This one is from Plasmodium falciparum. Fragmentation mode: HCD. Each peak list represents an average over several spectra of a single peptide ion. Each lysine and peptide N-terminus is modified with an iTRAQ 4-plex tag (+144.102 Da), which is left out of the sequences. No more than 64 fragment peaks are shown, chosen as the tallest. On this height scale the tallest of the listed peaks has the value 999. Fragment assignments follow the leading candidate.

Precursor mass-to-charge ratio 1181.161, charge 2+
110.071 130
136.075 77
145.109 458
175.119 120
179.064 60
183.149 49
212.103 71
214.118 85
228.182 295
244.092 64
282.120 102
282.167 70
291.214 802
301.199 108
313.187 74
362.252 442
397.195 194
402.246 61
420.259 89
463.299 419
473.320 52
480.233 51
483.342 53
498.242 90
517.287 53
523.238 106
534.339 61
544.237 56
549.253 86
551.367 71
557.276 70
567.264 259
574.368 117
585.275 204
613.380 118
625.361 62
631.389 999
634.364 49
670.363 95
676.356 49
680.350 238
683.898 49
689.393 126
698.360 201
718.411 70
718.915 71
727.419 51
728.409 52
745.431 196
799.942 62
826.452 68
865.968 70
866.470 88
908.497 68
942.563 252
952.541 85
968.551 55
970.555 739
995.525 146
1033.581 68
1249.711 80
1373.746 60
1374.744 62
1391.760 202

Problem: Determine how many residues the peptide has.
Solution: Residue count: 18.

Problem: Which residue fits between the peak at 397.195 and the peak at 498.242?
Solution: Gap: 101.047 | Match: threonine (T) | Residue mass: 101.048

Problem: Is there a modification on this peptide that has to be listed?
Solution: None to report.

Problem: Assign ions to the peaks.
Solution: 291.214 [y1], 362.252 [y2], 463.299 [y3], 534.339 [y4], 631.389 [y5], 745.431 [y6], 908.497 [y7], 995.525 [y8], 1391.760 [y12], 282.167 [b1], 397.195 [b2], 498.242 [b3], 585.275 [b4], 698.360 [b5], 970.555 [b6], 634.364 [b9^2], 683.898 [b10^2], 727.419 [b11^2], 865.968 [b13^2], 613.380 [y5-18], 728.409 [y6-17], 1373.746 [y12-18], 1374.744 [y12-17], 480.233 [b3-18], 567.264 [b4-18], 680.350 [b5-18], 952.541 [b6-18], 1249.711 [b9-18], 625.361 [b9-18^2], 718.411 [b11-18^2], 799.942 [b12-18^2], 557.276 [a4], 670.363 [a5], 942.563 [a6], 212.103 [int. NP], 473.320 [int. SLK], 483.342 [int. LKP], 574.368 [int. TSLK], 110.071 [imm H], 136.075 [imm Y], 145.109 [cleaved tag], 718.915 [b11-18^2+i], 866.470 [b13^2+i]

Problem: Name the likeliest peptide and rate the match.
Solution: HDTSLKPISVSYNPATAK (99%)

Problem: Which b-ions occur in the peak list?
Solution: b1, b2, b3, b4, b5, b6, b9, b10, b11 and b13.

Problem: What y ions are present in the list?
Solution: y1, y2, y3, y4, y5, y6, y7, y8 and y12.

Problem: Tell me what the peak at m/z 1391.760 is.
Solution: The ion observed at m/z 1391.760 is y12. It represents the last 12 residues (PISVSYNPATAK), charge 1+.